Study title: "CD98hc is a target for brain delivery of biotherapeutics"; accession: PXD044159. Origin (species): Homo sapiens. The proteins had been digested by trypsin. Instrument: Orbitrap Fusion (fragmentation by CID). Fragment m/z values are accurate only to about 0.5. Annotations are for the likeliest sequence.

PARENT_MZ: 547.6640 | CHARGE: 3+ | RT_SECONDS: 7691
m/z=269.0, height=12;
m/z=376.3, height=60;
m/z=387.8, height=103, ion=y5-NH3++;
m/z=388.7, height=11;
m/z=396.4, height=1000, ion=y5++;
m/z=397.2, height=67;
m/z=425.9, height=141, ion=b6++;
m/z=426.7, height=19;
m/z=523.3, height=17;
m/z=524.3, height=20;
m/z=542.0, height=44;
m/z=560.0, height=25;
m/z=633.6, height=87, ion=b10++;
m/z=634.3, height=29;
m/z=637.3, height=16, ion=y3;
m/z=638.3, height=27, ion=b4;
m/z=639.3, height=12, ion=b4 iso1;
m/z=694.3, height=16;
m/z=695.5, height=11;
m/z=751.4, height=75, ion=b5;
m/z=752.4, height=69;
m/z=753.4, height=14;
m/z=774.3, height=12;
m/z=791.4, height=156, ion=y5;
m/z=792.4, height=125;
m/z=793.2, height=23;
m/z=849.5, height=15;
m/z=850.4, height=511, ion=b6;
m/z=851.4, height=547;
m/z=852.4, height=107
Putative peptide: [+229.1629]-PVPDLVPGNFK[+229.1629]
P(correct): 99%
Molecular formula: C72[13C]8H127N15[15N]2O19 | Calculated monoisotopic mass: 1639.9703 Da | Precursor mass error: -0.1 ppm | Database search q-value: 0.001 | Protein match: Fibrinogen alpha chain (FGA, P02671) | Protein positions: 228-238 | Measured neutral mass: 1639.970 Da